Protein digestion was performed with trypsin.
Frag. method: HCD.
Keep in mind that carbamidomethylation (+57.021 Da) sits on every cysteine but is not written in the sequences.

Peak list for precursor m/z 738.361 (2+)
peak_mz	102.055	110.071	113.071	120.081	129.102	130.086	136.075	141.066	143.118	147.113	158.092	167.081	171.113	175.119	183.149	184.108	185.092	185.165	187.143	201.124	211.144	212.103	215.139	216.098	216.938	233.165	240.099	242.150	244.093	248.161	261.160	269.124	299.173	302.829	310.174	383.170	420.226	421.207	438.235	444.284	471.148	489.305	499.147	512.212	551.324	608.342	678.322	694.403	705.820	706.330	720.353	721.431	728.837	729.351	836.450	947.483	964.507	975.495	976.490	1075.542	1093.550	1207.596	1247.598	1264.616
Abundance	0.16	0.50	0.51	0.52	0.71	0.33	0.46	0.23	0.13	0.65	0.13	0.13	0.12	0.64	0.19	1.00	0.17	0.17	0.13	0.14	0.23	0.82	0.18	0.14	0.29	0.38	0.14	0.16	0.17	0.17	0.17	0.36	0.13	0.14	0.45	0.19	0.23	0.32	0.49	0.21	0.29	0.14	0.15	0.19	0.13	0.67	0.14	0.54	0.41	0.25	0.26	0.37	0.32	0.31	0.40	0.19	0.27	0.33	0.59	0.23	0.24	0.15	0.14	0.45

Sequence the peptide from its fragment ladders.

Since the precursor at m/z 738.361 has charge 2+, its neutral mass is 1474.707 Da.

Take water plus a proton (19.018) as the start and read the y series from the C-terminus:
y1 147.113: +128.095 = K
y2 310.174: +163.061 = Y
y3 438.235: +128.061 = Q
y4 551.324: +113.089 = L/I
y5 608.342: +57.018 = G
y6 721.431: +113.089 = L/I
y7 836.450: +115.019 = D
y8 964.507: +128.057 = Q
y9 1093.550: +129.043 = E
y10 1207.596: +114.046 = N
y11 1264.616: +57.020 = G
Intact peptide (MH+) less the final y ion: 211.10 = possibly N + P (order not shown)

b ladder (N-terminus first), start = proton (1.007):
b1 141.066: +140.059 = N with the terminal +26.02
b2 212.103: +71.037 = A
b3 269.124: +57.021 = G
b4 383.170: +114.046 = N
b5 512.212: +129.042 = E

Spectrum assigned to (+26)-NAGNEQDLGIQYK (calc. 1474.705 Da). The steps do not tell L from I, so the letters chosen there are not shown by the ladders.

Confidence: 0.90
Marked peaks: imm. E = 102.06, a1 = 113.07, y1-H2O = 129.10, y1-NH3 = 130.09, imm. Y = 136.08, b1 = 141.07, internal LG-CO = 143.12, y1 = 147.11, internal LG = 171.11, a2 = 184.11, b2 = 212.10, internal NE-CO = 216.10, internal IQ = 242.15, internal NE = 244.09, b3 = 269.12, internal GIQ = 299.17, y2 = 310.17, b4 = 383.17, y3-H2O = 420.23, y3-NH3 = 421.21, y3 = 438.24, b5 = 512.21, y4 = 551.32, y5 = 608.34, y6 = 721.43, p-H2O++ = 729.35, y7 = 836.45, y8-NH3 = 947.48, y8 = 964.51, y9-H2O = 1075.54, y9 = 1093.55, y10 = 1207.60, y11-NH3 = 1247.60, y11 = 1264.62